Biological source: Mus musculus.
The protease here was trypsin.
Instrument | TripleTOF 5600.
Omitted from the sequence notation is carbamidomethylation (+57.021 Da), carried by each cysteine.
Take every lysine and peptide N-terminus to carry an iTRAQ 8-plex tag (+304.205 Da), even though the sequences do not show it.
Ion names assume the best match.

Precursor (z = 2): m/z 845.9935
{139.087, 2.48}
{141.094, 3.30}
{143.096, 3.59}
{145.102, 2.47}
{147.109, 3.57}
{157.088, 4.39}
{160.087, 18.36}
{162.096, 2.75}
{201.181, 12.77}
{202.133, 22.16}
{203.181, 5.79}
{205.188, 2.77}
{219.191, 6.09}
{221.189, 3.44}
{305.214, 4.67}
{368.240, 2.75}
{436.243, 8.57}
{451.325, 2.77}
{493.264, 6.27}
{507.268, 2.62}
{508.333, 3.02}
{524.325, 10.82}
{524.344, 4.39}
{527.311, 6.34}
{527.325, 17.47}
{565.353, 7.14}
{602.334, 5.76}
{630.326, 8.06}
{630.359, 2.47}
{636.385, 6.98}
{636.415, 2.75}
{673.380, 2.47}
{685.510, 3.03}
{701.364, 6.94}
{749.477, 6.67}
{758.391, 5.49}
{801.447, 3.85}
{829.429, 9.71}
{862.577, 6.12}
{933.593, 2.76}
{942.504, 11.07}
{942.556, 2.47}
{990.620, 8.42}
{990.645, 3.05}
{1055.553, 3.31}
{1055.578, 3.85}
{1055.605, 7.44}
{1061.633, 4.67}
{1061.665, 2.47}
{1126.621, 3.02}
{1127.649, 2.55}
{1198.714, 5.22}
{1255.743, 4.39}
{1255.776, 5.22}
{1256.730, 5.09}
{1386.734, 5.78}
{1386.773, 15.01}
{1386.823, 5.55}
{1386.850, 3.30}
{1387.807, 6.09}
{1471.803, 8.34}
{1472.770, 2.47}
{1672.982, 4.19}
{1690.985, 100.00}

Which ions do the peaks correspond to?
| m/z | ion |
|---|---|
| 305.214 | cleaved tag |
| 436.243 | b1 |
| 451.325 | y1 |
| 493.264 | b2 |
| 508.333 | y2 |
| 565.353 | y3 |
| 602.334 | a3 |
| 630.326 | b3 |
| 636.385 | y4 |
| 701.364 | b4 |
| 749.477 | y5 |
| 758.391 | b5 |
| 829.429 | b6 |
| 862.577 | y6 |
| 933.593 | y7 |
| 942.504 | b7 |
| 990.620 | y8 |
| 1055.605 | b8 |
| 1061.665 | y9 |
| 1126.621 | b9 |
| 1198.714 | y10 |
| 1255.743 | y11 |
| 1690.985 | prec |

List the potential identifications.
MGHAGAIIAGGK
Confidence: 99%

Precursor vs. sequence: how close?
Since the calculated m/z is 845.9978, the error works out to -5.0 ppm.

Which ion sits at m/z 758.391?
You are looking at b5 at m/z 758.391, which corresponds to the first 5 residues (MGHAG), charge 1+.

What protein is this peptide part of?
Succinate--CoA ligase [ADP/GDP-forming] subunit alpha, mitochondrial (Suclg1, Q9WUM5), residues 297 to 308.

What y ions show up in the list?
y1, y2, y3, y4, y5, y6, y7, y8, y9, y10 and y11.